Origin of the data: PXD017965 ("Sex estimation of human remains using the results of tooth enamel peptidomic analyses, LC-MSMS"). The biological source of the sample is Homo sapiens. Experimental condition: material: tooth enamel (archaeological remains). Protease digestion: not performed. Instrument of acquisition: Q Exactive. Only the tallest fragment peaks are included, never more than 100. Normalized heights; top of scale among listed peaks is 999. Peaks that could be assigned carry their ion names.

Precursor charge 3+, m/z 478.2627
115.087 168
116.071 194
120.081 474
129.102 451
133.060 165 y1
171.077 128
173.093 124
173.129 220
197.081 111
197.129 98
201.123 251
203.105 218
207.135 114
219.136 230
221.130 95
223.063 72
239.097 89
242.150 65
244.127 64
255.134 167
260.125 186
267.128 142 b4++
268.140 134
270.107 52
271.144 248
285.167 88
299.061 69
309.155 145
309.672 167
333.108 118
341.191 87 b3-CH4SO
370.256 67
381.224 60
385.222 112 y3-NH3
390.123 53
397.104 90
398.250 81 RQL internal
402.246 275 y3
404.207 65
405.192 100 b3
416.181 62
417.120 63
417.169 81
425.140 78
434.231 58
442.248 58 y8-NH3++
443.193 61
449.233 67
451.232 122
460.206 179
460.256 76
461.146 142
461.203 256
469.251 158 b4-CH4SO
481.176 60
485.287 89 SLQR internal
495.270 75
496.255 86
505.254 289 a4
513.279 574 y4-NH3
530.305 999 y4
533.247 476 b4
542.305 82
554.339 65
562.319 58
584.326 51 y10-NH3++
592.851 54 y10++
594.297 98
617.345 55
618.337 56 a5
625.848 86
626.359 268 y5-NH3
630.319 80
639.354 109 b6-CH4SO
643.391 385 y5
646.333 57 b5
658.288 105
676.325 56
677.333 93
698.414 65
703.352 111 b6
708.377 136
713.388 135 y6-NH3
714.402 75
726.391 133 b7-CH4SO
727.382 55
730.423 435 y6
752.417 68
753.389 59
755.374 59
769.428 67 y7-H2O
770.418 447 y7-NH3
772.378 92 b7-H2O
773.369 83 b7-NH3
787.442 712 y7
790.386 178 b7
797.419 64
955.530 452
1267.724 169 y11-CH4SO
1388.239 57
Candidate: TM(ox)RQLGSLQRLN
Posterior probability: 99%
Mass error: +3.2 ppm
Matched intensity: 47%
Cleavages seen: 9 of 11
Source protein: Ameloblastin (AMBN, Q9NP70)
Position in protein: 46-57
Species: Homo sapiens
Measured neutral mass: 1431.766 Da